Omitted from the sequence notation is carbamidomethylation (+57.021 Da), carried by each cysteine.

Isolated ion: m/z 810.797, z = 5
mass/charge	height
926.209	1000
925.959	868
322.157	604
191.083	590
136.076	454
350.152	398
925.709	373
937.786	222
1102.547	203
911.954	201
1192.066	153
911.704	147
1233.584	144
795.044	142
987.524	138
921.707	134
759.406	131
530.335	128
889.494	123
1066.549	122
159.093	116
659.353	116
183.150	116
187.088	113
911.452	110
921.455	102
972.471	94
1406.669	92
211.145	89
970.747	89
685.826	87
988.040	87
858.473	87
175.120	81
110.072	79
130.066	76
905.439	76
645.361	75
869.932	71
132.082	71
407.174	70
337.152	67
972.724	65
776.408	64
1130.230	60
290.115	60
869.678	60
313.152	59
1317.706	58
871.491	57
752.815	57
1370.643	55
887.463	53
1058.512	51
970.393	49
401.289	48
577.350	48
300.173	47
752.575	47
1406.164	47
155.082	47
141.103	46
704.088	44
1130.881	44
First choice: YWGPASPTHKLPPSFPGNKDELMQHMDEVNDELIR picked at isotope +1, probability 90%
Formula: C180H270N48O55S2
Matched intensity: 40%
Cleavages seen: 15 of 34
Neutral mass: 4048.949 Da (M+1 peak)
Stretches of unproven order: Y1-W2, P4-L11, P13-F15, P16-Q24
Assigned peaks:
a2	322.157
Y immonium	136.076
b2	350.152
y24^3	937.786
y9	1102.547
y20^2	1192.066
y10	1233.584
y20^3	795.044
y8	987.524
y6	759.406
y4	530.335
W immonium	159.093
y24^2+i	1406.669
y11^2	685.826
y7	858.473
y1	175.120
H immonium	110.072
y23^3	905.439
y5	645.361
b3	407.174
internal GPAS	313.152
y11	1370.643
y3	401.289
internal PTHKL	577.350
y24^2	1406.164

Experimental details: The sample analysed here came from Homo sapiens. The digesting enzyme was trypsin. Fragmentation | HCD.